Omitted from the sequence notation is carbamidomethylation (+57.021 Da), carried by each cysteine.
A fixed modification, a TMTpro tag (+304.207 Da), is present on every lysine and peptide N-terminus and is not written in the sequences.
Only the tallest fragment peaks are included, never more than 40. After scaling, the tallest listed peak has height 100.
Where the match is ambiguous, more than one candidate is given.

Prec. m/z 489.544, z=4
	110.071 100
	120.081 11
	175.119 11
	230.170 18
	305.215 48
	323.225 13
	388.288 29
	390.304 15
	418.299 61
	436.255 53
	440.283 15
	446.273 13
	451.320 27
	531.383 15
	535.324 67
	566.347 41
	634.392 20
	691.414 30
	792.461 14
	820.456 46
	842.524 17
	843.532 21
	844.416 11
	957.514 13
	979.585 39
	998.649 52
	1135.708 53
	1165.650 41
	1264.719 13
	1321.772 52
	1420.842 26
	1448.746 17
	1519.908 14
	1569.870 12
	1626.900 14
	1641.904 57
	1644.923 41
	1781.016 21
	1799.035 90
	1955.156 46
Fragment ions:
ion	m/z
y1+ +K	451.32
y2+ +D	566.35
y3+ +K	998.65
y4+ +H	1135.71
y6+ +GE	1321.77
y7+ +V	1420.84
y8+ +V	1519.91
b1+ +M	436.26
b2+ +V	535.32
b3+ +V	634.39
b4+ +G	691.41
b5+ +E	820.46
b6+ +H	957.51
a5+	792.46
precursor+	1955.16
imm. H	110.07
whole tag	305.22
Possible peptides:
1. MVVGEHKDK - 99%
Modifications: only the fixed ones; Chemical formula: C68[13C]21H150N16[15N]6O23S; Intensity explained: 54%; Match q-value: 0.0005; Organism: Rattus norvegicus; Observed mass: 1954.147 Da; Peptide ends: one end was not made by the enzyme

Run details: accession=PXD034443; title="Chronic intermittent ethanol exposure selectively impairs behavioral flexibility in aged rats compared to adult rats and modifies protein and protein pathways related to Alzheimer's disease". Species: Rattus norvegicus. The sample: material: hippocampus; time: young adult (8 weeks old at start); tmt mix: ethanol gavage and water gavage rats; fraction: 10. Protease used: trypsin. MS instrument: Q Exactive HF.